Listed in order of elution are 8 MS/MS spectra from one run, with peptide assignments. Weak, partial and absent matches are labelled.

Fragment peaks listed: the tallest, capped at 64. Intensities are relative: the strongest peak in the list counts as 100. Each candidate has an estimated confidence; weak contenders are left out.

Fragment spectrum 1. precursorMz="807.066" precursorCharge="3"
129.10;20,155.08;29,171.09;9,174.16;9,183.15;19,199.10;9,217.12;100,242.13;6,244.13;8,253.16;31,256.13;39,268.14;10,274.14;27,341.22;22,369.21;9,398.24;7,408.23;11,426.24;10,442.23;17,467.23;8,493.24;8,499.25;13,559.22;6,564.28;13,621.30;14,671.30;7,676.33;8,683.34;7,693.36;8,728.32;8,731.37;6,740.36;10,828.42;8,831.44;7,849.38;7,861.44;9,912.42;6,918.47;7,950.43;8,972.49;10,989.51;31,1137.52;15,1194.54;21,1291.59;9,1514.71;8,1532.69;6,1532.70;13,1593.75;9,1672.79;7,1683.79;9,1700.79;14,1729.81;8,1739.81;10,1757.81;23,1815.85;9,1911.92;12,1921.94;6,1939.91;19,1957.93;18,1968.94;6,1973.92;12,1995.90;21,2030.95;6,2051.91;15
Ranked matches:
1. EVVAFGIDAKNMFGFESWVGGR picked at isotope +3, 40%
2. none of these, 60%
Neutral mass: 2418.176 Da (M+3 peak)
Peak annotations: b14-18(2+) at 731.37; b14(2+) at 740.36; b8 at 831.44; y13 at 1514.71; y15 at 1700.79

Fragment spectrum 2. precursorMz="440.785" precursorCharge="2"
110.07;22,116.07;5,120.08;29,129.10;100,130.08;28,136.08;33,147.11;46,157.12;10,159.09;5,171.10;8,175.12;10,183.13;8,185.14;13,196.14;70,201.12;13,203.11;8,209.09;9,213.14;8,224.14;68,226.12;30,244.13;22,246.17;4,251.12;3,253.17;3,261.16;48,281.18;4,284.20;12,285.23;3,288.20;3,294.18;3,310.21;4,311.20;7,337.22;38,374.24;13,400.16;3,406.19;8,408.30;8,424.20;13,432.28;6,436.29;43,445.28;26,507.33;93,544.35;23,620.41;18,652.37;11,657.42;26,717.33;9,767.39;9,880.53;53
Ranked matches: no peptide assigned
Neutral mass: 879.555 Da

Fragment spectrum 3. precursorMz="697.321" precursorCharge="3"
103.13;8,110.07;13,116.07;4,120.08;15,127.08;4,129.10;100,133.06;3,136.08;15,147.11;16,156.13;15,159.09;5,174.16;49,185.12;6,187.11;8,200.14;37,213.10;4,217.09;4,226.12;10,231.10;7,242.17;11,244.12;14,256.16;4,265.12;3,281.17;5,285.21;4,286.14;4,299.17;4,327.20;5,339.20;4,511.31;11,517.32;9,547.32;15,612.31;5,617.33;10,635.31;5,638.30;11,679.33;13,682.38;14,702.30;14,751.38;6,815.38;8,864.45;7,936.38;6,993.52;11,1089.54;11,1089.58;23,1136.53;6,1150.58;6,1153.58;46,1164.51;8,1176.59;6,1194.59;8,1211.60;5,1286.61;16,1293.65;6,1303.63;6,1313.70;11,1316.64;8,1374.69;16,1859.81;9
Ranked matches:
1. NLADNDEYPQLIHM[Oxidation]NER picked at isotope +2, 75%
2. none of these, 25%
Neutral mass: 2088.941 Da (M+2 peak)
Peak annotations: imm. H at 110.07; imm. Y at 136.08; a2 at 200.14; b3 at 299.17; PQL internal at 339.20; y5-64 at 638.30; y5 at 702.30; y6-64 at 751.38; y6 at 815.38; y9-64 at 1089.58; y9 at 1153.58; y10 at 1316.64

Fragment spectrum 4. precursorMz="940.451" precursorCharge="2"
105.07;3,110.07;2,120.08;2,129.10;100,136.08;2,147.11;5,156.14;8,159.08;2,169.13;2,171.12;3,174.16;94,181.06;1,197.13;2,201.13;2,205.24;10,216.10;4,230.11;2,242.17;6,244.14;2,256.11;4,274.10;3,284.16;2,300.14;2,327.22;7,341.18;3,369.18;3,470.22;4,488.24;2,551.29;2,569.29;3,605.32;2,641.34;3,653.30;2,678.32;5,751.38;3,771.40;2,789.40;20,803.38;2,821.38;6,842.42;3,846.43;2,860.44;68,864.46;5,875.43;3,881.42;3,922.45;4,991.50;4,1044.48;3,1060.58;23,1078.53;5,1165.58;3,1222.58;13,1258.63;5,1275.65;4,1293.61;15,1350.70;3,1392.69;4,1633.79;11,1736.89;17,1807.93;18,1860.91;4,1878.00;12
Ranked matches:
1. DASITVAGSSGLSESEIEK, 90%
Elemental formula: C77H130N20O34 | Theoretical neutral mass: 1878.9058 Da | Neutral mass: 1878.887 Da
Peak annotations: y1-18 at 129.10; b3 at 274.10; b4-18 at 369.18; b5-18 at 470.22; b5 at 488.24; b6-18 at 569.29; y5 at 605.32; y7-18 at 803.38; y7 at 821.38; y9 at 991.50; y10 at 1078.53; y11 at 1165.58; y12 at 1222.58; y13 at 1293.61; y14 at 1392.69

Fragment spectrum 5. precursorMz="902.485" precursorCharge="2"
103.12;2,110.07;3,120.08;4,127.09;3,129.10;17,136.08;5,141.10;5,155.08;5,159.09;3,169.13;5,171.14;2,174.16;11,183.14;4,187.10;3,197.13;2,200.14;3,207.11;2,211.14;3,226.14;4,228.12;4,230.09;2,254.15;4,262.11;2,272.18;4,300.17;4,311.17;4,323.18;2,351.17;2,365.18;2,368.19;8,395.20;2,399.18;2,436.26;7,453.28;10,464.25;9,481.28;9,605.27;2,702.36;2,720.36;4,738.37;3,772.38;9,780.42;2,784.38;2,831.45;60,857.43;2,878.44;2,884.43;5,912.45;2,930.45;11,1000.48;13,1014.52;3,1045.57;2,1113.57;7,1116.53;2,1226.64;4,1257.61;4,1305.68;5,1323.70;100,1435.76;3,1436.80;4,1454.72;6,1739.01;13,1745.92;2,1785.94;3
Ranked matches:
1. GPVNIPLIADTNHSLSR, 90%
Elemental formula: C78H130N24O25 | Theoretical neutral mass: 1802.9639 Da | Neutral mass: 1802.955 Da
Peak annotations: imm. H at 110.07; a2 at 127.09; b2 at 155.08; PVN internal at 311.17; b4-17 at 351.17; b4 at 368.19; a5 at 453.28; b5-17 at 464.25; b5 at 481.28; y9 at 1000.48; y10 at 1113.57; y11 at 1226.64; y12 at 1323.70; y13 at 1436.80

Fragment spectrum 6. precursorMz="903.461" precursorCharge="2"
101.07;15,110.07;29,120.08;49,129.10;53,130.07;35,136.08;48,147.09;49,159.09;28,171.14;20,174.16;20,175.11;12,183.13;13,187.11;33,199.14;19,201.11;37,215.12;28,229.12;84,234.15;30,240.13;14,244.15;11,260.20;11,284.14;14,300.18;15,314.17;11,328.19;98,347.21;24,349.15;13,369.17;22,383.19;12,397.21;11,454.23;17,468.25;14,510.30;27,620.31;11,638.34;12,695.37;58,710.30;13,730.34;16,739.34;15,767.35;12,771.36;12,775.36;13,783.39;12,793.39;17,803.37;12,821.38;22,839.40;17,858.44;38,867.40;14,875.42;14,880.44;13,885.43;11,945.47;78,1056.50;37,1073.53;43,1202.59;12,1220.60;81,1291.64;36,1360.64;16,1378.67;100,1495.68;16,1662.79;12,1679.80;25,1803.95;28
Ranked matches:
1. IDVVSAFQSYGQYLSK picked at isotope +1, 99%
Elemental formula: C83H125N19O26 | Theoretical neutral mass: 1803.9043 Da | Neutral mass: 1804.907 Da (M+1 peak)
Peak annotations: imm. Q at 101.07; imm. F at 120.08; imm. Y at 136.08; VS internal at 187.11; VV internal at 199.14; b2 at 229.12; y2 at 234.15; DVV internal at 314.17; b3 at 328.19; YGQ internal at 349.15; y4 at 510.30; y5 at 638.34; y6 at 695.37; y7 at 858.44; y8 at 945.47; y9-17 at 1056.50; y9 at 1073.53; y10-18 at 1202.59; y10 at 1220.60; y11 at 1291.64; y12-18 at 1360.64; y12 at 1378.67

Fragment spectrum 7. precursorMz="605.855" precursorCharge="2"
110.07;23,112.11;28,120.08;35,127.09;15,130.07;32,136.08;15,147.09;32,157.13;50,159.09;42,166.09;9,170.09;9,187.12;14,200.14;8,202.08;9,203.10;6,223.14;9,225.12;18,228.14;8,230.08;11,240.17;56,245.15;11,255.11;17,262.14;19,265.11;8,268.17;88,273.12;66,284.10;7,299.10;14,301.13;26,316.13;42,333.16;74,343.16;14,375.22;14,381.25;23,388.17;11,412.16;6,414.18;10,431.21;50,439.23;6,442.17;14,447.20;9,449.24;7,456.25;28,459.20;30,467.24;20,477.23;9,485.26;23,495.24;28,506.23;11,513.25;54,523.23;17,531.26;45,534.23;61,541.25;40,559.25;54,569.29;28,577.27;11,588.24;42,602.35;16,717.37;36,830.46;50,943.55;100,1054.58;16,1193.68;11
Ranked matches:
1. [Delta:H(2)C(2)]-IQLIDNLLDK, 85%
2. none of these, 15%
Theoretical neutral mass: 1209.6969 Da | Neutral mass: 1209.695 Da
Peak annotations: a1 at 112.11; a2 at 240.17; y2 at 262.14; b2 at 268.17; IDN internal at 343.16; y3 at 375.22; b3 at 381.25; LIDN internal at 456.25; y5 at 602.35; y6 at 717.37; y7 at 830.46; y8 at 943.55; y9-17 at 1054.58

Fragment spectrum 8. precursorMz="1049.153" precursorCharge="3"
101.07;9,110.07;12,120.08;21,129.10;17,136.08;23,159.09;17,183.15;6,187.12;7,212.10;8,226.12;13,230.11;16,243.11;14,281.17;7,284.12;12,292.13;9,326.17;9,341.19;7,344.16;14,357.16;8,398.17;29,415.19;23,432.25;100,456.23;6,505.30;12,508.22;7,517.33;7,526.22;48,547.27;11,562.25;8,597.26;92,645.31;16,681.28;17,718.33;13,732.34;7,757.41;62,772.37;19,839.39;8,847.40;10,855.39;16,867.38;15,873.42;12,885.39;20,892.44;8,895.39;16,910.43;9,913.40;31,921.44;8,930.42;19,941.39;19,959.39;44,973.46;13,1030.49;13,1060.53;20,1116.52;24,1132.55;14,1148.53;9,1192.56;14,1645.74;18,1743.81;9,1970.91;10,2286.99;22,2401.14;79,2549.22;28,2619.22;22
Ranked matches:
1. QATGGQ[Ammonia-loss]AFPQMVFDHWSTLSTDPLDPSTK, 35%
2. none of these, 65%
Neutral mass: 3144.437 Da
Peak annotations: a1 at 101.07; imm. H at 110.07; imm. F at 120.08; y1-18 at 129.10; b3-17 at 284.12; DPL internal at 326.17; PQM internal at 357.16; b5-17 at 398.17; b5 at 415.19; y4 at 432.25; PQMV internal at 456.23; b6-18 at 508.22; b6 at 526.22; y5 at 547.27; b7 at 597.26; y7 at 757.41; y10 at 1060.53; y21-18(2+) at 1192.56; y22 at 2549.22

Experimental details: Enzymatic digestion was performed using trypsin.